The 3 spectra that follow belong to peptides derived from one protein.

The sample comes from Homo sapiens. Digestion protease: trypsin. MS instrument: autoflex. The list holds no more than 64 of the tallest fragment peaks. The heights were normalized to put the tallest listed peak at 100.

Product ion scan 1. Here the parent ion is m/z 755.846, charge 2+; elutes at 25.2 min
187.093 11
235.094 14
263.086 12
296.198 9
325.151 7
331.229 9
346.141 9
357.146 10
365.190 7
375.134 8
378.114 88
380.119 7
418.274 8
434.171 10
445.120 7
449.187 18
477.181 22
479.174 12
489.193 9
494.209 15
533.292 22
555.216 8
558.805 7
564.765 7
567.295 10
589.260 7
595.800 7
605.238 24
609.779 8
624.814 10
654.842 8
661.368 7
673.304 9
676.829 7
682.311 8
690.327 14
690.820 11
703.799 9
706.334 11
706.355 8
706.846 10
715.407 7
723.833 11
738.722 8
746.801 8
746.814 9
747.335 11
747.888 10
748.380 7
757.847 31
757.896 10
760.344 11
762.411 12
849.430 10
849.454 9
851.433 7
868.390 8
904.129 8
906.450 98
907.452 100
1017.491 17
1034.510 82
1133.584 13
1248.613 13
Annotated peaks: 331.23 y3; 418.27 y4; 533.29 y5; 762.41 y7; 849.43 y8; 906.45 y9; 1034.51 y10; 1133.58 y11; 567.30 y11++; 1248.61 y12; 624.81 y12++; 690.33 y13++; 263.09 b2; 378.11 b3; 477.18 b4; 605.24 b5; 1017.49 y10-NH3; 235.09 a2; 449.19 a4; 747.34 precursor-NH3++; 346.14 int(MDV); 907.45 y9 M+1
Sequences that fit:
#1 MMDVQGSTQDSAIK (confident)

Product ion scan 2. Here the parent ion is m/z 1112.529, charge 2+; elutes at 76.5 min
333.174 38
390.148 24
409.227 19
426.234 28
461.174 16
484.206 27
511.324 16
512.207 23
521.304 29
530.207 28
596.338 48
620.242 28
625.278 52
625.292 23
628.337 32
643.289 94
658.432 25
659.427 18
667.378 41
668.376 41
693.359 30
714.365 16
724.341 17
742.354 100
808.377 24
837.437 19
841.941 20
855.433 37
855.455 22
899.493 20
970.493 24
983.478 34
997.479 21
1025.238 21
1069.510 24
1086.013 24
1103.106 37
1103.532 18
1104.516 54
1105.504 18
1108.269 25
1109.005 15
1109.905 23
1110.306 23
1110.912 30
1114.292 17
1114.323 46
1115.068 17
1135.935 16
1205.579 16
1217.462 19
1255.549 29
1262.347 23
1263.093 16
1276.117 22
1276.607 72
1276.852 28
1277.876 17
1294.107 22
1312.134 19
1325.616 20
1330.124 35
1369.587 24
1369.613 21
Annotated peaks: 333.17 y3; 693.36 y6; 808.38 y7; 1069.51 y9; 1255.55 y11; 1369.61 y12; 983.48 y18++; 530.21 b5; 643.29 b6; 742.35 b7; 855.46 b8; 512.21 b5-H2O; 625.28 b6-H2O; 724.34 b7-H2O; 837.44 b8-H2O; 714.37 a7; 1103.53 precursor-H2O++
Sequences that fit:
#1 EEN(deam)GVLVLNDANFDNFVADK (probable)

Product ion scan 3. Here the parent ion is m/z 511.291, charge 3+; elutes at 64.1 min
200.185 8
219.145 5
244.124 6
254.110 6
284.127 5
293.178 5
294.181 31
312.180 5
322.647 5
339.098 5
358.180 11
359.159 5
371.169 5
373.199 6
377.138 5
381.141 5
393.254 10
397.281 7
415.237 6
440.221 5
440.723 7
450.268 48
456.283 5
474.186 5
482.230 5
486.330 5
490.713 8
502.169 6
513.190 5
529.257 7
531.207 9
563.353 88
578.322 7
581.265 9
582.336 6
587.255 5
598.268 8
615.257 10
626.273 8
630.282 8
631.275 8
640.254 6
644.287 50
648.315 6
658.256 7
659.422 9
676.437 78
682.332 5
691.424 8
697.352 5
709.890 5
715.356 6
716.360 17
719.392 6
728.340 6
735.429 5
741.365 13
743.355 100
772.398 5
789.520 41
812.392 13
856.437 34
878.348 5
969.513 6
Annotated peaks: 294.18 y2; 393.25 y3; 450.27 y4; 563.35 y5; 676.44 y6; 789.52 y7; 709.89 y13++; 529.26 b5; 644.29 b6; 322.65 b6++; 743.36 b7; 856.44 b8; 969.51 b9; 626.27 b6-H2O; 715.36 a7; 397.28 int(IIIG)
Sequences that fit:
#1 LKDGDDVIIIGVFK (confident)

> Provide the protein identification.
Protein disulfide-isomerase A4 (PDIA4, P13667).

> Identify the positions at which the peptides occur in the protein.
EENGVLVLNDANFDNFVADK (60-79), LKDGDDVIIIGVFK (300-313), MMDVQGSTQDSAIK (373-386).

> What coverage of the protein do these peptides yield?
7% coverage, from 48 of 645 residues.